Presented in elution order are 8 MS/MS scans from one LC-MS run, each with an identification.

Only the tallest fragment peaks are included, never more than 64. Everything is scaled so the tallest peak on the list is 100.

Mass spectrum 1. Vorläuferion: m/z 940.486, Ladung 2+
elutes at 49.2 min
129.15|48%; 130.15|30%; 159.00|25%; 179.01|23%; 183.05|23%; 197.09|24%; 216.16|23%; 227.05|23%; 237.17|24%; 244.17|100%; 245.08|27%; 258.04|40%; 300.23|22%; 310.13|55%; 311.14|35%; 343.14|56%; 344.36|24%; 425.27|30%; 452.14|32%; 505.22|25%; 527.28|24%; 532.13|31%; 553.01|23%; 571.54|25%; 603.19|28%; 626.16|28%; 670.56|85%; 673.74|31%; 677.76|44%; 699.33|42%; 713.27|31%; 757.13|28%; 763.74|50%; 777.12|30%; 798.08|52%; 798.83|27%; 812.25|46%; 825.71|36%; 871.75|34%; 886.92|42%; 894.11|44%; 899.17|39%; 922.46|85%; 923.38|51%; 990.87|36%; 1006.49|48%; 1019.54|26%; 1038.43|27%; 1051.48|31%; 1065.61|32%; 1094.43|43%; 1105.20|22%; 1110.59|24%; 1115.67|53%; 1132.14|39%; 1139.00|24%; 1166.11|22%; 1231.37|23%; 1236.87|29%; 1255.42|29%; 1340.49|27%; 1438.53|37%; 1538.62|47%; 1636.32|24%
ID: [Gln->pyro-Glu]-QETQTAKPVEDEVVVPK - strong
Theoretical neutral mass: 1878.9575 Da | Species: Xenopus laevis
Peaks accounted for:
129.15|48% [y1-H2O]; 130.15|30% [?]; 159.00|25% [?]; 179.01|23% [?]; 183.05|23% [?]; 197.09|24% [?]; 216.16|23% [?]; 227.05|23% [y2-NH3]; 237.17|24% [?]; 244.17|100% [y2]; 245.08|27% [?]; 258.04|40% [?]; 300.23|22% [?]; 310.13|55% [?]; 311.14|35% [?]; 343.14|56% [y3]; 344.36|24% [?]; 425.27|30% [y4-NH3 or b8-H2O++]; 452.14|32% [b4-H2O]; 505.22|25% [?]; 527.28|24% [?]; 532.13|31% [?]; 553.01|23% [b5-H2O]; 571.54|25% [?]; 603.19|28% [?]; 626.16|28% [?]; 670.56|85% [y6 or b12++]; 673.74|31% [?]; 677.76|44% [?]; 699.33|42% [?]; 713.27|31% [?]; 757.13|28% [?]; 763.74|50% [?]; 777.12|30% [?]; 798.08|52% [?]; 798.83|27% [?]; 812.25|46% [?]; 825.71|36% [?]; 871.75|34% [?]; 886.92|42% [?]; 894.11|44% [?]; 899.17|39% [?]; 922.46|85% [?]; 923.38|51% [?]; 990.87|36% [?]; 1006.49|48% [?]; 1019.54|26% [?]; 1038.43|27% [?]; 1051.48|31% [?]; 1065.61|32% [?]; 1094.43|43% [?]; 1105.20|22% [?]; 1110.59|24% [y10]; 1115.67|53% [?]; 1132.14|39% [?]; 1139.00|24% [?]; 1166.11|22% [?]; 1231.37|23% [?]; 1236.87|29% [?]; 1255.42|29% [?]; 1340.49|27% [?]; 1438.53|37% [b13]; 1538.62|47% [y14]; 1636.32|24% [?]

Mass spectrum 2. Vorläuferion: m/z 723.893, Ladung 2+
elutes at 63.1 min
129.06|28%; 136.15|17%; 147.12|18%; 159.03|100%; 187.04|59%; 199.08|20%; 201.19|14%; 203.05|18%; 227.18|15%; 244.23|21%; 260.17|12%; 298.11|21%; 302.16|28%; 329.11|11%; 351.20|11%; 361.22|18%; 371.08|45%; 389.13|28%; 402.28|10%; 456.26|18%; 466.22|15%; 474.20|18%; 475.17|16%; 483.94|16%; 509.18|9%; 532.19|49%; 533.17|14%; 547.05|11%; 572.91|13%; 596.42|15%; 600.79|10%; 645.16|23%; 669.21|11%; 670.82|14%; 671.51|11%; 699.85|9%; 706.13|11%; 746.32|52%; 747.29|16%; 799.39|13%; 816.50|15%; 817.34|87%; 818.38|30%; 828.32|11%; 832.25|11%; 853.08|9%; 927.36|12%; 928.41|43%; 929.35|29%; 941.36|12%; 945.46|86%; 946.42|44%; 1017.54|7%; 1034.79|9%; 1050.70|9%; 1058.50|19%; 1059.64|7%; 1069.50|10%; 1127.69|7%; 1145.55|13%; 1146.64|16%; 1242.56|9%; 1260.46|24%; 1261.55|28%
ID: SVDSIQATIGNTLK - very strong
Theoretical neutral mass: 1445.7726 Da
Peaks accounted for:
129.06|28% [y1-H2O]; 136.15|17% [?]; 147.12|18% [y1]; 159.03|100% [a2]; 187.04|59% [b2]; 199.08|20% [?]; 201.19|14% [?]; 203.05|18% [?]; 227.18|15% [?]; 244.23|21% [?]; 260.17|12% [y2]; 298.11|21% [?]; 302.16|28% [b3]; 329.11|11% [?]; 351.20|11% [?]; 361.22|18% [y3]; 371.08|45% [b4-H2O]; 389.13|28% [b4]; 402.28|10% [?]; 456.26|18% [?]; 466.22|15% [?]; 474.20|18% [a5]; 475.17|16% [y4]; 483.94|16% [?]; 509.18|9% [?]; 532.19|49% [y5]; 533.17|14% [y5 isotope]; 547.05|11% [?]; 572.91|13% [?]; 596.42|15% [?]; 600.79|10% [?]; 645.16|23% [y6]; 669.21|11% [?]; 670.82|14% [?]; 671.51|11% [?]; 699.85|9% [?]; 706.13|11% [?]; 746.32|52% [y7]; 747.29|16% [y7 isotope]; 799.39|13% [y8-H2O]; 816.50|15% [?]; 817.34|87% [y8]; 818.38|30% [y8 isotope]; 828.32|11% [?]; 832.25|11% [?]; 853.08|9% [?]; 927.36|12% [?]; 928.41|43% [y9-NH3]; 929.35|29% [y9-NH3 isotope]; 941.36|12% [?]; 945.46|86% [y9]; 946.42|44% [y9 isotope]; 1017.54|7% [?]; 1034.79|9% [?]; 1050.70|9% [?]; 1058.50|19% [y10]; 1059.64|7% [y10 isotope]; 1069.50|10% [b11-NH3]; 1127.69|7% [y11-H2O]; 1145.55|13% [y11]; 1146.64|16% [?]; 1242.56|9% [y12-H2O]; 1260.46|24% [y12]; 1261.55|28% [?]

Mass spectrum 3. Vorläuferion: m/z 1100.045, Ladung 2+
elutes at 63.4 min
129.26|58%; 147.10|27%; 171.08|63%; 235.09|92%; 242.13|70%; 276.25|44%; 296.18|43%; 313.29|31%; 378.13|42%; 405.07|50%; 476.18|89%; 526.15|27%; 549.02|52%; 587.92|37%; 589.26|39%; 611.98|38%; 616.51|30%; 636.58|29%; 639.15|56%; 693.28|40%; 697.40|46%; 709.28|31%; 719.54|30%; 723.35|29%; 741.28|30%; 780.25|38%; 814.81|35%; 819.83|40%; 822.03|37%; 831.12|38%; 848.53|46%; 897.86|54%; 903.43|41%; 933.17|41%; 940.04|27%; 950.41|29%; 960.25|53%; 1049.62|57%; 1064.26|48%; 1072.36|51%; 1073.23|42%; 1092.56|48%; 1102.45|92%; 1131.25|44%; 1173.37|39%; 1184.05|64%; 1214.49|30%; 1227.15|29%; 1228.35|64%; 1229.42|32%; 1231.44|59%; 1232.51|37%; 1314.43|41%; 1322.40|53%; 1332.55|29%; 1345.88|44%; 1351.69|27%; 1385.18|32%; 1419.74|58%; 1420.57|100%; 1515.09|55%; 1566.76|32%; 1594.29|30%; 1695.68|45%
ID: GIAYVEFSTEAEANKALEEK - very strong
Theoretical neutral mass: 2198.0743 Da
Peaks accounted for:
129.26|58% [?]; 147.10|27% [y1]; 171.08|63% [b2]; 235.09|92% [?]; 242.13|70% [b3]; 276.25|44% [?]; 296.18|43% [?]; 313.29|31% [?]; 378.13|42% [?]; 405.07|50% [y3 or b4]; 476.18|89% [a5]; 526.15|27% [?]; 549.02|52% [?]; 587.92|37% [?]; 589.26|39% [y5]; 611.98|38% [?]; 616.51|30% [y11++]; 636.58|29% [?]; 639.15|56% [?]; 693.28|40% [?]; 697.40|46% [?]; 709.28|31% [?]; 719.54|30% [?]; 723.35|29% [?]; 741.28|30% [?]; 780.25|38% [b7]; 814.81|35% [?]; 819.83|40% [?]; 822.03|37% [?]; 831.12|38% [?]; 848.53|46% [y15++]; 897.86|54% [y16++ or b17++]; 903.43|41% [?]; 933.17|41% [?]; 940.04|27% [?]; 950.41|29% [b9-H2O]; 960.25|53% [?]; 1049.62|57% [?]; 1064.26|48% [?]; 1072.36|51% [?]; 1073.23|42% [?]; 1092.56|48% [?]; 1102.45|92% [y10]; 1131.25|44% [?]; 1173.37|39% [?]; 1184.05|64% [?]; 1214.49|30% [?]; 1227.15|29% [?]; 1228.35|64% [?]; 1229.42|32% [?]; 1231.44|59% [y11]; 1232.51|37% [y11 isotope]; 1314.43|41% [?]; 1322.40|53% [?]; 1332.55|29% [y12]; 1345.88|44% [?]; 1351.69|27% [?]; 1385.18|32% [?]; 1419.74|58% [y13]; 1420.57|100% [?]; 1515.09|55% [?]; 1566.76|32% [y14]; 1594.29|30% [?]; 1695.68|45% [y15]

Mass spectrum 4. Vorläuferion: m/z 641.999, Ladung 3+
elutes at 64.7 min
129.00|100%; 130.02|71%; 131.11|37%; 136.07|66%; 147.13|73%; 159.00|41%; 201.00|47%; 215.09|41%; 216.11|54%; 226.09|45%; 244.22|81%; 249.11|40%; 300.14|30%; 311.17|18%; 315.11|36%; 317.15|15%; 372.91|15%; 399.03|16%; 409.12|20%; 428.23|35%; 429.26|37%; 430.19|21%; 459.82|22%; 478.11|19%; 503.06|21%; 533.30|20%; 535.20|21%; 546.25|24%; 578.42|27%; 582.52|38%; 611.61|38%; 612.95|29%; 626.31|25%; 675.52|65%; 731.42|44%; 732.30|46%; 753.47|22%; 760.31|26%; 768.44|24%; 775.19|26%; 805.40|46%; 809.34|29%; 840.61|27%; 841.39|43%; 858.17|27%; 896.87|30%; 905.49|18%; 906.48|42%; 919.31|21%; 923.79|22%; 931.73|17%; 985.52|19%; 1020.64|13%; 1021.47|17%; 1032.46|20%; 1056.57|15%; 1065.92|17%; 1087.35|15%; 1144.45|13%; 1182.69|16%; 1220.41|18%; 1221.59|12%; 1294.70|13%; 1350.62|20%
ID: NEAFLETNFKEAAAAAVK - very strong
Theoretical neutral mass: 1922.9738 Da
Peaks accounted for:
129.00|100% [y1-H2O]; 130.02|71% [?]; 131.11|37% [?]; 136.07|66% [?]; 147.13|73% [y1]; 159.00|41% [?]; 201.00|47% [?]; 215.09|41% [?]; 216.11|54% [a2]; 226.09|45% [b2-H2O]; 244.22|81% [b2]; 249.11|40% [?]; 300.14|30% [?]; 311.17|18% [?]; 315.11|36% [b3]; 317.15|15% [y3]; 372.91|15% [?]; 399.03|16% [?]; 409.12|20% [?]; 428.23|35% [?]; 429.26|37% [?]; 430.19|21% [?]; 459.82|22% [?]; 478.11|19% [?]; 503.06|21% [?]; 533.30|20% [?]; 535.20|21% [?]; 546.25|24% [?]; 578.42|27% [?]; 582.52|38% [?]; 611.61|38% [?]; 612.95|29% [?]; 626.31|25% [?]; 675.52|65% [y13++]; 731.42|44% [?]; 732.30|46% [y14++]; 753.47|22% [?]; 760.31|26% [?]; 768.44|24% [?]; 775.19|26% [?]; 805.40|46% [b7 or y15++]; 809.34|29% [?]; 840.61|27% [?]; 841.39|43% [y16++]; 858.17|27% [?]; 896.87|30% [?]; 905.49|18% [y17++]; 906.48|42% [?]; 919.31|21% [b8]; 923.79|22% [?]; 931.73|17% [?]; 985.52|19% [?]; 1020.64|13% [?]; 1021.47|17% [?]; 1032.46|20% [?]; 1056.57|15% [?]; 1065.92|17% [?]; 1087.35|15% [?]; 1144.45|13% [?]; 1182.69|16% [?]; 1220.41|18% [?]; 1221.59|12% [?]; 1294.70|13% [?]; 1350.62|20% [?]

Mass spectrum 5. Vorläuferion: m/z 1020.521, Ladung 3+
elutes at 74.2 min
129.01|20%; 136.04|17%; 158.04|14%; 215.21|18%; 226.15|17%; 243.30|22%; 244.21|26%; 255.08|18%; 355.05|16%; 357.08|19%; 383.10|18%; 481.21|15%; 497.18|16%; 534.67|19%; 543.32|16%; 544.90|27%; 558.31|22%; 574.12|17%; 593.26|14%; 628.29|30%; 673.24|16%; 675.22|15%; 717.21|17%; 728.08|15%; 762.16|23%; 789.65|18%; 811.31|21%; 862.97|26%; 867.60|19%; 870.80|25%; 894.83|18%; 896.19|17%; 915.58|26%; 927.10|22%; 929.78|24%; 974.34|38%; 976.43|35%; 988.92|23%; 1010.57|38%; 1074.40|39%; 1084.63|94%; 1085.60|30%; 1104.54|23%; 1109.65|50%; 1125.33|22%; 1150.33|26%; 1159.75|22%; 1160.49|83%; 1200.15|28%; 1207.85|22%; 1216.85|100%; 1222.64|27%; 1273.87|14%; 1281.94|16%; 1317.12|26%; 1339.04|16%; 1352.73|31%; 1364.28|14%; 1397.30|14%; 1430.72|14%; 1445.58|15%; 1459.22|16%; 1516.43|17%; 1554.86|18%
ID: LENASILTASITAGNSSETDPNSLELQRK - strong
Theoretical neutral mass: 3058.5419 Da
Peaks accounted for:
129.01|20% [y1-H2O]; 136.04|17% [?]; 158.04|14% [?]; 215.21|18% [a2]; 226.15|17% [?]; 243.30|22% [b2]; 244.21|26% [?]; 255.08|18% [?]; 355.05|16% [?]; 357.08|19% [b3]; 383.10|18% [?]; 481.21|15% [?]; 497.18|16% [b5-H2O]; 534.67|19% [?]; 543.32|16% [?]; 544.90|27% [?]; 558.31|22% [?]; 574.12|17% [?]; 593.26|14% [?]; 628.29|30% [b6]; 673.24|16% [y5]; 675.22|15% [?]; 717.21|17% [?]; 728.08|15% [?]; 762.16|23% [?]; 789.65|18% [?]; 811.31|21% [?]; 862.97|26% [?]; 867.60|19% [?]; 870.80|25% [?]; 894.83|18% [?]; 896.19|17% [?]; 915.58|26% [?]; 927.10|22% [?]; 929.78|24% [?]; 974.34|38% [y18++]; 976.43|35% [?]; 988.92|23% [b20++]; 1010.57|38% [?]; 1074.40|39% [y20++]; 1084.63|94% [y9]; 1085.60|30% [y9 isotope]; 1104.54|23% [?]; 1109.65|50% [y21++]; 1125.33|22% [?]; 1150.33|26% [?]; 1159.75|22% [?]; 1160.49|83% [y22++]; 1200.15|28% [?]; 1207.85|22% [y23-H2O++]; 1216.85|100% [y23++]; 1222.64|27% [?]; 1273.87|14% [?]; 1281.94|16% [?]; 1317.12|26% [y25++]; 1339.04|16% [?]; 1352.73|31% [?]; 1364.28|14% [?]; 1397.30|14% [?]; 1430.72|14% [?]; 1445.58|15% [?]; 1459.22|16% [?]; 1516.43|17% [?]; 1554.86|18% [?]

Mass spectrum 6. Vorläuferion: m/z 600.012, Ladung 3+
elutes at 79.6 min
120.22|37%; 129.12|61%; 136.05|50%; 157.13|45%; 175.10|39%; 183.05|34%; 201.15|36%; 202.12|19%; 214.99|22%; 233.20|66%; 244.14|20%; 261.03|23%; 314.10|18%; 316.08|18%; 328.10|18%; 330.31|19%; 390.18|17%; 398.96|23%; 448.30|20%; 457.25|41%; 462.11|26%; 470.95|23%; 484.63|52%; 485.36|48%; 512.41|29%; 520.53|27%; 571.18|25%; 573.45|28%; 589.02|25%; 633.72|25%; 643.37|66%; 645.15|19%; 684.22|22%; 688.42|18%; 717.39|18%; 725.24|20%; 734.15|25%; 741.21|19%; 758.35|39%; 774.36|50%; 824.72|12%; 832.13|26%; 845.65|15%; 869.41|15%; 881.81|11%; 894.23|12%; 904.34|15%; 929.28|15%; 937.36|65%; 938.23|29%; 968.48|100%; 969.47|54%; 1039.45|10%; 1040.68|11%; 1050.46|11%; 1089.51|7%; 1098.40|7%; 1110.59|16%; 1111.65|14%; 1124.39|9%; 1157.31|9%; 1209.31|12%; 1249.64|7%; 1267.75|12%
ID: SPFTVGVAAPLDLNKIR - very strong
Theoretical neutral mass: 1797.0149 Da
Peaks accounted for:
120.22|37% [?]; 129.12|61% [?]; 136.05|50% [?]; 157.13|45% [a2 or y1-H2O]; 175.10|39% [y1]; 183.05|34% [?]; 201.15|36% [?]; 202.12|19% [?]; 214.99|22% [?]; 233.20|66% [?]; 244.14|20% [?]; 261.03|23% [?]; 314.10|18% [b3-H2O]; 316.08|18% [?]; 328.10|18% [?]; 330.31|19% [?]; 390.18|17% [?]; 398.96|23% [?]; 448.30|20% [?]; 457.25|41% [?]; 462.11|26% [?]; 470.95|23% [?]; 484.63|52% [y8++]; 485.36|48% [?]; 512.41|29% [?]; 520.53|27% [y9++ or b11++]; 571.18|25% [b6-H2O or y16+++]; 573.45|28% [?]; 589.02|25% [?]; 633.72|25% [y12++]; 643.37|66% [y5]; 645.15|19% [?]; 684.22|22% [?]; 688.42|18% [b7]; 717.39|18% [?]; 725.24|20% [?]; 734.15|25% [y14++]; 741.21|19% [?]; 758.35|39% [y6]; 774.36|50% [?]; 824.72|12% [?]; 832.13|26% [?]; 845.65|15% [?]; 869.41|15% [?]; 881.81|11% [?]; 894.23|12% [?]; 904.34|15% [?]; 929.28|15% [?]; 937.36|65% [?]; 938.23|29% [?]; 968.48|100% [y8]; 969.47|54% [y8 isotope]; 1039.45|10% [y9]; 1040.68|11% [?]; 1050.46|11% [?]; 1089.51|7% [?]; 1098.40|7% [?]; 1110.59|16% [y10]; 1111.65|14% [y10 isotope]; 1124.39|9% [?]; 1157.31|9% [?]; 1209.31|12% [?]; 1249.64|7% [y12-NH3]; 1267.75|12% [?]

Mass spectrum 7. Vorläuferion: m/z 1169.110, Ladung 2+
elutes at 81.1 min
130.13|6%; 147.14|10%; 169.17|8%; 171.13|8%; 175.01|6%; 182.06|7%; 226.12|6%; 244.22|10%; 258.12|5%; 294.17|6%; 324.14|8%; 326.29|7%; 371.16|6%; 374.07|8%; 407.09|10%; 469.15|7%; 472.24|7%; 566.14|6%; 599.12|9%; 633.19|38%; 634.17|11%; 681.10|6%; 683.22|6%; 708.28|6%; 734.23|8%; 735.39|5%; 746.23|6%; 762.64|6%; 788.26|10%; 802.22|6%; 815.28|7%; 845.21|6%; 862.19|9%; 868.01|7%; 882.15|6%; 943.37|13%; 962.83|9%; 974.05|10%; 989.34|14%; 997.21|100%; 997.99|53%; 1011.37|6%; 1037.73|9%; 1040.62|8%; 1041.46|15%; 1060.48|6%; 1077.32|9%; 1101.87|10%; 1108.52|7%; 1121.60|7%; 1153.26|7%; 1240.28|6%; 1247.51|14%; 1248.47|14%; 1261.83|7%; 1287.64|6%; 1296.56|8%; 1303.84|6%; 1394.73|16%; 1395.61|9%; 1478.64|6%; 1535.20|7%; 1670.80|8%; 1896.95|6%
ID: VASSPPEFQFGLTNKTPEFLK - very strong
Theoretical neutral mass: 2336.2052 Da
Peaks accounted for:
130.13|6% [?]; 147.14|10% [y1]; 169.17|8% [?]; 171.13|8% [b2]; 175.01|6% [?]; 182.06|7% [?]; 226.12|6% [?]; 244.22|10% [?]; 258.12|5% [b3]; 294.17|6% [?]; 324.14|8% [?]; 326.29|7% [?]; 371.16|6% [?]; 374.07|8% [?]; 407.09|10% [y3]; 469.15|7% [?]; 472.24|7% [?]; 566.14|6% [?]; 599.12|9% [?]; 633.19|38% [y5]; 634.17|11% [y5 isotope]; 681.10|6% [?]; 683.22|6% [?]; 708.28|6% [?]; 734.23|8% [y6]; 735.39|5% [?]; 746.23|6% [?]; 762.64|6% [?]; 788.26|10% [?]; 802.22|6% [b15++]; 815.28|7% [b8]; 845.21|6% [y7-NH3]; 862.19|9% [y7]; 868.01|7% [?]; 882.15|6% [?]; 943.37|13% [b9]; 962.83|9% [?]; 974.05|10% [?]; 989.34|14% [?]; 997.21|100% [y17++]; 997.99|53% [?]; 1011.37|6% [?]; 1037.73|9% [?]; 1040.62|8% [y18++]; 1041.46|15% [?]; 1060.48|6% [y9-NH3]; 1077.32|9% [y9]; 1101.87|10% [?]; 1108.52|7% [?]; 1121.60|7% [?]; 1153.26|7% [?]; 1240.28|6% [?]; 1247.51|14% [y11]; 1248.47|14% [y11 isotope]; 1261.83|7% [?]; 1287.64|6% [?]; 1296.56|8% [?]; 1303.84|6% [?]; 1394.73|16% [y12]; 1395.61|9% [y12 isotope]; 1478.64|6% [?]; 1535.20|7% [?]; 1670.80|8% [?]; 1896.95|6% [?]

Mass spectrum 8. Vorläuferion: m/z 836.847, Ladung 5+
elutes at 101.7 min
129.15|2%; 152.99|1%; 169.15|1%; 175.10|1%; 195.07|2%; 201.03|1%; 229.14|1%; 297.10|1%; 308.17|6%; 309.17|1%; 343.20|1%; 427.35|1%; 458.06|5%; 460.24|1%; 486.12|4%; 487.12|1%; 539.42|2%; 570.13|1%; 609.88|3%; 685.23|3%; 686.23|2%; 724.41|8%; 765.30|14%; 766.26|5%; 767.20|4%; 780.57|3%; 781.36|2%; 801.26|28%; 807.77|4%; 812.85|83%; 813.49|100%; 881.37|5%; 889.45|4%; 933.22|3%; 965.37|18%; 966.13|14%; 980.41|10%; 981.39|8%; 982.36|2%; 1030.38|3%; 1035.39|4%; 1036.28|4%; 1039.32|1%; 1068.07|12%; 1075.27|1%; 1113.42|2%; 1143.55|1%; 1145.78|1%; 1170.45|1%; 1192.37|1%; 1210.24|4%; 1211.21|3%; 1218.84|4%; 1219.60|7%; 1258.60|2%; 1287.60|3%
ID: AKPSSVDPVVPPIPMNDPPPGFRDILLREGPEGFAQAIR - strong
Theoretical neutral mass: 4179.1939 Da | Species: Xenopus laevis
Peaks accounted for:
129.15|2% [?]; 152.99|1% [?]; 169.15|1% [?]; 175.10|1% [?]; 195.07|2% [?]; 201.03|1% [?]; 229.14|1% [?]; 297.10|1% [?]; 308.17|6% [?]; 309.17|1% [?]; 343.20|1% [?]; 427.35|1% [?]; 458.06|5% [?]; 460.24|1% [?]; 486.12|4% [?]; 487.12|1% [?]; 539.42|2% [?]; 570.13|1% [?]; 609.88|3% [?]; 685.23|3% [b7]; 686.23|2% [?]; 724.41|8% [?]; 765.30|14% [b8-NH3]; 766.26|5% [b8-NH3 isotope]; 767.20|4% [?]; 780.57|3% [y21+++]; 781.36|2% [?]; 801.26|28% [?]; 807.77|4% [?]; 812.85|83% [y22+++]; 813.49|100% [?]; 881.37|5% [b9]; 889.45|4% [?]; 933.22|3% [?]; 965.37|18% [y26+++]; 966.13|14% [?]; 980.41|10% [b10]; 981.39|8% [?]; 982.36|2% [?]; 1030.38|3% [?]; 1035.39|4% [?]; 1036.28|4% [?]; 1039.32|1% [?]; 1068.07|12% [?]; 1075.27|1% [?]; 1113.42|2% [?]; 1143.55|1% [?]; 1145.78|1% [?]; 1170.45|1% [?]; 1192.37|1% [?]; 1210.24|4% [?]; 1211.21|3% [?]; 1218.84|4% [y22++]; 1219.60|7% [?]; 1258.60|2% [?]; 1287.60|3% [b13]

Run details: Material from Xenopus laevis was analysed. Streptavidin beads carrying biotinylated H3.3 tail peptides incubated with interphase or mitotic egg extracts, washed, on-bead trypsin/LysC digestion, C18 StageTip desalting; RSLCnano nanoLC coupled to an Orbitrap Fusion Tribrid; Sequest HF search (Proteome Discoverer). Experimental condition: material: egg extract; extract: biotinylated H3.3 N-terminal tail peptide pull-down, streptavidin beads. Digest: trypsin. How were the ions fragmented? By HCD. Fragment m/z values are accurate only to about 0.5.